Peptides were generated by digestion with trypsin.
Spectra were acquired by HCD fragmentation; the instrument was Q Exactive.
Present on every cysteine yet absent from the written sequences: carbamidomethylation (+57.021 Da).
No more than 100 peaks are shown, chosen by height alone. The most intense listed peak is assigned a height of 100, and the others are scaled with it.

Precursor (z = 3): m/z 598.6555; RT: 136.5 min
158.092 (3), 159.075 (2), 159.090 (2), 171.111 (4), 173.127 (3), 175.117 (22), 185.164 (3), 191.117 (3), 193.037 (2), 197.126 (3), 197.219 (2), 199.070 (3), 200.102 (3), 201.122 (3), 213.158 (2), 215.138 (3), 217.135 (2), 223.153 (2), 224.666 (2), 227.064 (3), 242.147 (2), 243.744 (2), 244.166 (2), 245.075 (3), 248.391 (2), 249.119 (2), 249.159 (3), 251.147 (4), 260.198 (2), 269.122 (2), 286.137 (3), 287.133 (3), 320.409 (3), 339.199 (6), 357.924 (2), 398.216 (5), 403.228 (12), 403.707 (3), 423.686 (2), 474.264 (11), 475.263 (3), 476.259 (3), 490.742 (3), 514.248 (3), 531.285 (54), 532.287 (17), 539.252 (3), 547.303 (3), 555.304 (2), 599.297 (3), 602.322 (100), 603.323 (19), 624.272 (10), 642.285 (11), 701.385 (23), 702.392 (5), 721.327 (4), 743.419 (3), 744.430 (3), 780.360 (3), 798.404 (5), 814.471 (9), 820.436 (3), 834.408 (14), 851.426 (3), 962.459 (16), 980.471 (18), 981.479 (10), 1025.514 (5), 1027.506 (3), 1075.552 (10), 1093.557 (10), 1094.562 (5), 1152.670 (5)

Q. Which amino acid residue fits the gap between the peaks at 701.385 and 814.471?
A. A residue mass of 113.084, that of leucine or isoleucine (L/I), matches the observed gap of 113.086.

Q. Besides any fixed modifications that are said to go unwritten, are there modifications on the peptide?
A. No, none to report.

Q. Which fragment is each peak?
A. 158.092 y1-NH3, 171.111 int(VA), 175.117 y1, 185.164 int(LV-CO), 200.102 int(AGA), 213.158 int(LV), 223.153 int(LH-CO), 227.064 b2-H2O, 242.147 int(LQ), 245.075 b2, 251.147 int(LH), 287.133 y2-NH3, 339.199 int(PLQ), 398.216 int(FLH), 403.228 y3, 474.264 y4, 475.263 y4 M+1, 476.259 int(HPLQ), 490.742 b8++, 531.285 y5, 532.287 y5 M+1, 602.322 y6, 603.323 y6 M+1, 624.272 b5-H2O, 642.285 b5, 701.385 y7, 702.392 y7 M+1, 721.327 b6-H2O, 814.471 y8, 834.408 b7-H2O, 962.459 b8-H2O, 980.471 b8, 981.479 b8 M+1, 1075.552 b9-H2O, 1093.557 b9, 1094.562 b9 M+1, 1152.670 y11

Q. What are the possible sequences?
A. EDFLHPLQLVAGAVER
How sure: 0.99

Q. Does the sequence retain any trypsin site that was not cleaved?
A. It has none.

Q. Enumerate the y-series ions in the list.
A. y1, y3, y4, y5, y6, y7, y8 and y11.